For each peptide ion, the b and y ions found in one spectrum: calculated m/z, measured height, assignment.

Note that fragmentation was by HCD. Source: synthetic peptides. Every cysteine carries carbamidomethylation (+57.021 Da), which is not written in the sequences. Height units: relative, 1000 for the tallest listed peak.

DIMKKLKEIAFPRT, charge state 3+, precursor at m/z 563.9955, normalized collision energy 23
429.267|500 [b7 2+]
550.331|1000 [b9 2+]
591.325|500 [y5]
731.434|500 [y12 2+]

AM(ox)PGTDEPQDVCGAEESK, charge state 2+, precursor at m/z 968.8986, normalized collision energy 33
147.113|30 [y1]
219.080|120 [b2]
234.145|130 [y2]
363.187|50 [y3]
373.154|30 [b4]
492.230|70 [y4]
563.267|30 [y5]
610.267|80 [y11 2+]
620.289|130 [y6]
718.271|30 [b7]
780.319|230 [y7]
859.862|1000 [y16 2+]
879.388|160 [y8]
994.415|100 [y9]
1122.473|30 [y10]
1219.526|550 [y11]
1348.568|80 [y12]
1463.595|50 [y13]
1564.643|20 [y14]
1621.665|20 [y15]
1718.717|60 [y16]

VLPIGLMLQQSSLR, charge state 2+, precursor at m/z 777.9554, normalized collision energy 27
175.119|20 [y1]
213.160|40 [b2]
310.213|20 [b3]
375.235|20 [y3]
462.267|20 [y4]
480.318|20 [b5]
590.326|40 [y5]
593.402|30 [b6]
671.879|1000 [y12 2+]
718.384|60 [y6]
724.443|20 [b7]
728.421|50 [y13 2+]
831.468|70 [y7]
962.509|90 [y8]
1075.593|30 [y9]
1132.614|120 [y10]
1245.698|20 [y11]
1342.751|70 [y12]

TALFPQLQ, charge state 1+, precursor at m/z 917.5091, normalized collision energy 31
147.076|60 [y1]
173.092|140 [b2]
260.160|190 [y2]
286.176|280 [b3]
388.219|60 [y3]
433.245|40 [b4]
485.272|1000 [y4]
632.340|160 [y5]
658.356|30 [b6]
771.440|20 [b7]

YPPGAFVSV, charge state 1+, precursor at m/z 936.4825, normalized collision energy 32
205.118|10 [y2]
261.123|350 [b2]
304.187|10 [y3]
358.176|40 [b3]
415.198|80 [b4]
486.235|200 [b5]
633.303|240 [b6]
676.366|190 [y7]
732.372|270 [b7]
773.419|1000 [y8]
819.404|40 [b8]

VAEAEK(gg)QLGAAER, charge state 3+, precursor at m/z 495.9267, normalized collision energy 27
171.113|350 [b2]
175.119|60 [y1]
300.155|80 [b3]
304.162|50 [y2]
308.674|30 [y6 2+]
371.690|20 [b6 2+]
375.199|150 [y3]
435.719|30 [b7 2+]
446.236|150 [y4]
492.261|20 [b8 2+]
493.773|150 [y8 2+]
500.235|50 [b5]
503.257|1000 [y5]
520.772|10 [b9 2+]
558.294|80 [y9 2+]
593.812|240 [y10 2+]
616.341|400 [y6]
658.334|280 [y11 2+]
693.852|380 [y12 2+]
742.373|30 [b6]
744.400|240 [y7]
870.432|90 [b7]
986.538|60 [y8]
1115.580|30 [y9]